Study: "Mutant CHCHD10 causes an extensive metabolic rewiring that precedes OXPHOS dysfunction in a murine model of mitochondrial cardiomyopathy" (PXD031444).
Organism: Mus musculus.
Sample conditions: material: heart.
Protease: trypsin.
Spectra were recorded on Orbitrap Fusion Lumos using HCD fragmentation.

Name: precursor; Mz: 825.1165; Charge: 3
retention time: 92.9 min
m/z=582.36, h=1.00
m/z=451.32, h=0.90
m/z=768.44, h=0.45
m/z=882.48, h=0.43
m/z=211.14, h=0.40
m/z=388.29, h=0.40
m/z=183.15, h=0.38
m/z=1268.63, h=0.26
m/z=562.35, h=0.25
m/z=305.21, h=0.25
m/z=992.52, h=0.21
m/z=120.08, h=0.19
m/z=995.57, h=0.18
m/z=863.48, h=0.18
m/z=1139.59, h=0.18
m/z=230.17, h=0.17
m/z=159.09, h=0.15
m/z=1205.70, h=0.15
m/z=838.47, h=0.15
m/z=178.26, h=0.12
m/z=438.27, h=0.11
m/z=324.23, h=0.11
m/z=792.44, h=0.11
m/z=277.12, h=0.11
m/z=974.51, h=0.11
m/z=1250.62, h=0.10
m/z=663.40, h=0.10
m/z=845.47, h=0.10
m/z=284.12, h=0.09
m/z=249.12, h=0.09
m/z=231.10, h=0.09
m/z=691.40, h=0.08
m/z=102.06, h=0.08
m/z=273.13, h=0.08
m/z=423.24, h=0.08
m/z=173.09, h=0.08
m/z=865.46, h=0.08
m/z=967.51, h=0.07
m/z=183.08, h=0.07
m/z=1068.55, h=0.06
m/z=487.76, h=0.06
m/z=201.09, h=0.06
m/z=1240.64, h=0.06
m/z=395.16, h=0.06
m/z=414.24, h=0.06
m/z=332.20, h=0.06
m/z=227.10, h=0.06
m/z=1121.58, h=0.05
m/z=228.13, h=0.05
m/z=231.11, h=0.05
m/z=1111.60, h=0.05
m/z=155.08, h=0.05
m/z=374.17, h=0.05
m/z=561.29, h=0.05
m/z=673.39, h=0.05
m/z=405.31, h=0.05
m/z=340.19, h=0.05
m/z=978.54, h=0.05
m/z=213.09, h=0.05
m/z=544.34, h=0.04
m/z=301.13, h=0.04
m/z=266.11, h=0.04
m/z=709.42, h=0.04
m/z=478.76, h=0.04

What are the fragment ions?
451.32	y1 +K[TMTpro]
582.36	y2 +M
768.44	y3 +W
882.48	y4 +N
995.57	y5 +L
1205.70	y7 +PL
201.09	b2 +EA
863.48	b5 +TEK[TMTpro]
992.52	b6 +E
1139.59	b7 +F
1268.63	b8 +E
865.46	y4-NH3
978.54	y5-NH3
183.08	b2-H2O
284.12	b3-H2O
845.47	b5-H2O
423.24	b5-H2O++
974.51	b6-H2O
487.76	b6-H2O++
1121.58	b7-H2O
561.29	b7-H2O++
1250.62	b8-H2O
102.06	a1
173.09	a2
1111.60	a7
1240.64	a8
183.15	int PL-CO
211.14	int PL
213.09	int TE-H2O
227.10	int EP
228.13	int LN
231.10	int TE
249.12	int EF-CO
273.13	int NW-CO
277.12	int EF
301.13	int NW
324.23	int PLL
340.19	int EPL
374.17	int FEP
438.27	int PLLN
544.34	int EK[TMTpro]-H2O
562.35	int EK[TMTpro]
663.40	int TEK[TMTpro]
673.39	int EK[TMTpro]E-H2O
691.40	int EK[TMTpro]E
709.42	int K[TMTpro]EF
792.44	int TEK[TMTpro]E
838.47	int EK[TMTpro]EF
120.08	immonium F
159.09	immonium W
305.21	cleaved tag

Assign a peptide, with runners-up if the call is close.
1. EATEK[TMTpro]EFEPLLNWMK[TMTpro] | confident, 99%

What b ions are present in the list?
b2, b5, b6, b7 and b8.